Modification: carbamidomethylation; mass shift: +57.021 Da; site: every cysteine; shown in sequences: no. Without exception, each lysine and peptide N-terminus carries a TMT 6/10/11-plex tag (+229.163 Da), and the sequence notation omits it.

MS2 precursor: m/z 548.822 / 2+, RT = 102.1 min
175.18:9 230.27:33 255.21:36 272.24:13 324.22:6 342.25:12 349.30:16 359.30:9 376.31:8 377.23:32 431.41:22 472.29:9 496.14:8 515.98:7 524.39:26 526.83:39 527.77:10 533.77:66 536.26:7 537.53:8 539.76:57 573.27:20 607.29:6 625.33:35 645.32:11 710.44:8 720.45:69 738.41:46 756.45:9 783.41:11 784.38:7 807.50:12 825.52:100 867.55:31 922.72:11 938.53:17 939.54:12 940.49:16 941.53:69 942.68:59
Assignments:
y(1)	175.18
y(2)-NH3	255.21
y(2)	272.24
y(3)-NH3	342.25
a(1)	349.30
y(3)	359.30
b(1)	377.23
y(4)	472.29
b(2)	524.39
prec-H2O^2	539.76
y(5)	573.27
b(3)-H2O	607.29
b(3)	625.33
a(4)	710.44
y(6)	720.45
b(4)	738.41
b(5)-H2O	807.50
b(5)	825.52
Likeliest peptide: FFTISPR [very strong, 99%]
Theoretical neutral mass: 1095.6280 Da; Intensity explained: 53%; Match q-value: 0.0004; Protein: Narbonolide/10-deoxymethynolide synthase PikA1 (PAPYR_8948, A0ABQ8U9J5); Location: 11729-11735

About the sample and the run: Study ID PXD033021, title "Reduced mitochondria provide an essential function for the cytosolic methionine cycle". Taxonomy: Paratrimastix pyriformis. The digest was prepared with trypsin. Fragmentation was carried out by CID, with Orbitrap Fusion as the instrument. Fragment masses are of low resolution, good to about 0.5 m/z.